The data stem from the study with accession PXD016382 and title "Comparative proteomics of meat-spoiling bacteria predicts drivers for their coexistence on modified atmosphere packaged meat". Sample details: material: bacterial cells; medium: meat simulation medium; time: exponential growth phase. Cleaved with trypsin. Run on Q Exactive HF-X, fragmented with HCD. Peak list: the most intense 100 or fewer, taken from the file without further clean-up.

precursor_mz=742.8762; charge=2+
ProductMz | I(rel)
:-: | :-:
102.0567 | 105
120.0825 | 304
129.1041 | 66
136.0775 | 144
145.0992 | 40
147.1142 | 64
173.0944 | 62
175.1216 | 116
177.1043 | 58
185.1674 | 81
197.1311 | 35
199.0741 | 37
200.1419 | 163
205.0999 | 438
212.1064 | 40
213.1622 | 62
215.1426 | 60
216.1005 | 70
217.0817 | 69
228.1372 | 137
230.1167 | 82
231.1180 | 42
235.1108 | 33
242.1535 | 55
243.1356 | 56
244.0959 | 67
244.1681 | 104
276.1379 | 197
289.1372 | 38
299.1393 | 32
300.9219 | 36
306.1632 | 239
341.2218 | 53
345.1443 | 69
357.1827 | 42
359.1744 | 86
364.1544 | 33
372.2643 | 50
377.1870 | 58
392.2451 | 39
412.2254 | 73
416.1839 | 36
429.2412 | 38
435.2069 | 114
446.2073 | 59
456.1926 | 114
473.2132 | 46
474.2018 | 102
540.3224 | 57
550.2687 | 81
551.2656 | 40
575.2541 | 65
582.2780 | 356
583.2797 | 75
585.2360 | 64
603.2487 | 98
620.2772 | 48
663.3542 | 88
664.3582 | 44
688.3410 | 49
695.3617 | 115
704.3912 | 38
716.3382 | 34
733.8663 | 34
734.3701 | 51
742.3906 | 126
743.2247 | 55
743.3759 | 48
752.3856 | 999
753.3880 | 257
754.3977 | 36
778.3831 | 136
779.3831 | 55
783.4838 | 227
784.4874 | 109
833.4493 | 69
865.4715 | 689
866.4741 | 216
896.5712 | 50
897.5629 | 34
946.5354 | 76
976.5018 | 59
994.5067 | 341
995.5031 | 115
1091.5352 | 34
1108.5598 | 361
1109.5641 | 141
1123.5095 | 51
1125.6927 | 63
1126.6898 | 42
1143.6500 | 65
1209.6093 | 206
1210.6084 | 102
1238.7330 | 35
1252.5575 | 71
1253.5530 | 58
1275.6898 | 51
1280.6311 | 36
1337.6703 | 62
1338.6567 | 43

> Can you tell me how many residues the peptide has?
Number of residues: 13.

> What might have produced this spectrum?
FGATNELGIFEMR
Probability: 0.99

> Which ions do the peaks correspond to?
imm(E) 102.0567 | imm(F) 120.0825 | int(AT-CO) 145.0992 | int(AT) 173.0944 | y1 175.1216 | a2 177.1043 | b2 205.0999 | int(GAT-H2O) 212.1064 | int(EL-CO) 215.1426 | int(TN) 216.1005 | int(GAT) 230.1167 | int(EL) 243.1356 | int(NE) 244.0959 | b3 276.1379 | y2-NH3 289.1372 | y2 306.1632 | int(TNE) 345.1443 | int(NEL) 357.1827 | b4-H2O 359.1744 | b4 377.1870 | int(ATNE) 416.1839 | y3 435.2069 | b5-NH3 474.2018 | y4 582.2780 | y4 iso1 583.2797 | b6-NH3 603.2487 | b6 620.2772 | y5 695.3617 | b7-NH3 716.3382 | parent-H2O^2+ 733.8663 | y6-H2O 734.3701 | y6 752.3856 | y6 iso1 753.3880 | y6 iso2 754.3977 | y7 865.4715 | y7 iso1 866.4741 | y8-H2O 976.5018 | y8 994.5067 | y8 iso1 995.5031 | y9-NH3 1091.5352 | y9 1108.5598 | y9 iso1 1109.5641 | y10 1209.6093 | y10 iso1 1210.6084 | y12 1337.6703

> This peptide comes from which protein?
DNA repair protein RadA (radA, A0AB35G140, Leuconostoc gelidum), residues 256 to 268; the same sequence is also encoded elsewhere (other genes: 1).

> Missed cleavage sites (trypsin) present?
No missed sites.

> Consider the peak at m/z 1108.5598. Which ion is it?
The m/z 1108.5598 peak is y9, meaning the last 9 residues (NELGIFEMR), charge 1+.

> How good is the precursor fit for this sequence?
Theoretical m/z = 742.8638, thus error = +16.8 ppm.